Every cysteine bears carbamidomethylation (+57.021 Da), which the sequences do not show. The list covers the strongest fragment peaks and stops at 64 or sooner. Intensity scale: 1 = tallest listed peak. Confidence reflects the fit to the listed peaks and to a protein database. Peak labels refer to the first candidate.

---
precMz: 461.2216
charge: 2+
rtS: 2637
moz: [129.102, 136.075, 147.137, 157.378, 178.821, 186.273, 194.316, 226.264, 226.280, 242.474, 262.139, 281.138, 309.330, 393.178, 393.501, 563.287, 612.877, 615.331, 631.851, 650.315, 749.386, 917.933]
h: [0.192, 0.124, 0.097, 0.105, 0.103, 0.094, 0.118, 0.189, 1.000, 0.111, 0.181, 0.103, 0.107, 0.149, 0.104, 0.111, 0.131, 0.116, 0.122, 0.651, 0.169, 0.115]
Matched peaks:
262.139	y2 +DK
393.178	y3 +M
563.287	y5 +GL
650.315	y6 +S
749.386	y7 +V
129.102	y1-H2O
Suggested sequence: GDVSGLMDK
Certainty: 0.99
Modifications: none
Precursor mass error: +1.4 ppm
Backbone bonds with an ion: 5 of 8
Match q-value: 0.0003
Protein: Signal recognition particle 54 kDa protein (CHLRE_13g569200v5, A8HS79)
Residues: 302-310
Order taken from the database: G1-D2, G5-L6, D8-K9

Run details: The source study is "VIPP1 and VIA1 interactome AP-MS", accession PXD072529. Species in the dataset: Synechocystis sp. PCC 6803 and Chlamydomonas reinhardtii. enzyme=trypsin. Note that fragmentation was by HCD.